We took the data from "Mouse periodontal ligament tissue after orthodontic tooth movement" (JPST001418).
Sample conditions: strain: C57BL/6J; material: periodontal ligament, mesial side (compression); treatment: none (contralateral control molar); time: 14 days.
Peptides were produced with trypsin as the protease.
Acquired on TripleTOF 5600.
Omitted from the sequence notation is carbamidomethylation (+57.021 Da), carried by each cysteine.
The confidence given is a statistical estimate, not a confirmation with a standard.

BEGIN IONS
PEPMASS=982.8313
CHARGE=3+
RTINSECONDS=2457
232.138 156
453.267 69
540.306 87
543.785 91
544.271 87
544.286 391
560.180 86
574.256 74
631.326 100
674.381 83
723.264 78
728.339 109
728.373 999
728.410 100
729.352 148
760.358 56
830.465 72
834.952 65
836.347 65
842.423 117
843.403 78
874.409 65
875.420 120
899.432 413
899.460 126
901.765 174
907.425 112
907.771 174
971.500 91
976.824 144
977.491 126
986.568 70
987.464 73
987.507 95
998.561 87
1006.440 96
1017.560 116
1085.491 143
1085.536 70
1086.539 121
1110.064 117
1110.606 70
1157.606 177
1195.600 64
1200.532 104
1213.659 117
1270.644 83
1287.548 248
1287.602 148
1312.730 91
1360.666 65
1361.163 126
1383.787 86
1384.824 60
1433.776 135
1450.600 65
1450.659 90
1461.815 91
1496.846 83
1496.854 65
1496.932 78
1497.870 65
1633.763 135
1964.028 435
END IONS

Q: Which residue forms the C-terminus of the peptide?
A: That is arginine (R).

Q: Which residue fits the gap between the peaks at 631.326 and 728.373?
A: Taking the difference yields 97.047, in agreement with proline (P), residue mass 97.053.

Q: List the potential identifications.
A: LIPDTPYSVNIVALYSDGEGNPSPSQGR, 0.99

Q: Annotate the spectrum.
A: 728.373 = y7 | 899.432 = y9 | 544.286 = y5 | 1287.548 = y13 | 232.138 = y2 | 976.824 = precursor-H2O^3 | 1085.491 = y11 | 1361.163 = y26^2 iso1 | 842.423 = y8 | 1213.659 = b11 | 1200.532 = y12 | 631.326 = y6 | 1312.730 = b12 | 540.306 = b5 | 1383.787 = b13 | 1496.846 = b14 | 574.256 = internal-PDTPY | 1360.666 = y26^2 | 1450.600 = y14

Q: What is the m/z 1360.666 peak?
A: For m/z 1360.666, the assignment is y26^2: the last 26 residues (PDTPYSVNIVALYSDGEGNPSPSQGR), charge 2+.

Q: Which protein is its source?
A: Collagen alpha-1(XII) chain (Col12a1, Q60847), residues 1996 to 2023.